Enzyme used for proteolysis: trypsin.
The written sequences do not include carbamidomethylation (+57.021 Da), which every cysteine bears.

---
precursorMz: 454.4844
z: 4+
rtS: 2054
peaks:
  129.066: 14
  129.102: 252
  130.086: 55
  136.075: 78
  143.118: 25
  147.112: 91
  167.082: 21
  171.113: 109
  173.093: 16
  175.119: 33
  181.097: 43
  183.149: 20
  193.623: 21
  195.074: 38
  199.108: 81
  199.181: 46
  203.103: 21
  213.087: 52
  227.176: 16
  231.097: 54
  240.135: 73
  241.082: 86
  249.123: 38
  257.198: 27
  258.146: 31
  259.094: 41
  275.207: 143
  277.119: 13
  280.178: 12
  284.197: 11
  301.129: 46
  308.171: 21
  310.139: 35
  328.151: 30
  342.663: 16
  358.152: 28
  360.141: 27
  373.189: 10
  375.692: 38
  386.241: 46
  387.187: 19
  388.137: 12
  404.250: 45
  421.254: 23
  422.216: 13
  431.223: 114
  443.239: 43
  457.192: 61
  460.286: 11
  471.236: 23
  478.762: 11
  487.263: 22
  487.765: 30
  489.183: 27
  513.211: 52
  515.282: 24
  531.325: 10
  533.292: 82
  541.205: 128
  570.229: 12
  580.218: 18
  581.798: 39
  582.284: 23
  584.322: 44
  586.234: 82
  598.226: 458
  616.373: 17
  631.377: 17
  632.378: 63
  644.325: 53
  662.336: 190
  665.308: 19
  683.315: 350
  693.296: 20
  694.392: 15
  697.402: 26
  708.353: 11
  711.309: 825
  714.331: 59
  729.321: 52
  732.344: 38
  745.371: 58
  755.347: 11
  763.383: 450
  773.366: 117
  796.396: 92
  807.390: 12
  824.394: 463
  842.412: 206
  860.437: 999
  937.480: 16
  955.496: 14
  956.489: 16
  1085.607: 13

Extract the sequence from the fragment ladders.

Converting the precursor at m/z 454.4844 (4+) to neutral mass gives 1813.908 Da.

We read the y series from the C-terminus, starting from water plus a proton (19.018):
y1 147.112: +128.094 = K
y2 275.207: +128.095 = K
y3 404.250: +129.043 = E
y4 533.292: +129.042 = E
y5 662.336: +129.044 = E
y6 763.383: +101.047 = T
y7 860.437: +97.054 = P
The whole peptide (MH+) lies 954.48 above the last y ion, matching a gap, left open

From the N-terminus, the b series, with one proton (1.007) as its origin:
b2 259.094: +258.087 = a gap consistent with E + E
b(n) 729.321: +470.227 = a gap, left open
b(n) 842.412: +113.091 = L/I
b(n) 955.496: +113.084 = L/I

That gives [gap 258.087][gap 470.227]LLPTEEEKK; these steps do not settle the rest. Any L could be I.

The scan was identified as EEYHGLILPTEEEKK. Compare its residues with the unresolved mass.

Gap 258.087 -> EE (258.085)
Gap 470.227 -> YHGL (470.228)
The peptide's calculated mass is 1813.910 Da.

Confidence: 0.99
Peak identities: {"129.102": "y1-H2O", "130.086": "y1-NH3", "136.075": "imm Y", "143.118": "internal GL-CO", "147.112": "y1", "171.113": "internal GL", "181.097": "internal PT-H2O", "193.623": "y3-H2O(2+)", "199.108": "internal PT", "199.181": "internal LI-CO", "227.176": "internal LI", "231.097": "a2", "241.082": "b2-H2O", "257.198": "y2-H2O", "258.146": "y4-H2O(2+)", "259.094": "b2", "275.207": "y2", "284.197": "internal GLI", "301.129": "internal YH", "308.171": "internal HGL", "310.139": "internal PTE-H2O", "328.151": "internal PTE", "358.152": "internal YHG", "360.141": "internal TEE", "373.189": "y6-H2O(2+)", "386.241": "y3-H2O", "387.187": "internal EEK", "388.137": "internal EEE", "404.250": "y3", "421.254": "internal HGLI", "457.192": "internal PTEE", "471.236": "internal YHGL", "487.263": "y8(2+)", "489.183": "internal TEEE", "515.282": "y4-H2O", "533.292": "y4", "541.205": "b4-H2O", "586.234": "internal PTEEE", "598.226": "b5-H2O", "644.325": "y5-H2O", "662.336": "y5", "711.309": "b6-H2O", "714.331": "internal PTEEEK", "729.321": "b6", "745.371": "y6-H2O", "763.383": "y6", "824.394": "b7-H2O", "842.412": "b7", "860.437": "y7", "937.480": "b8-H2O", "955.496": "b8", "956.489": "y8-NH3"}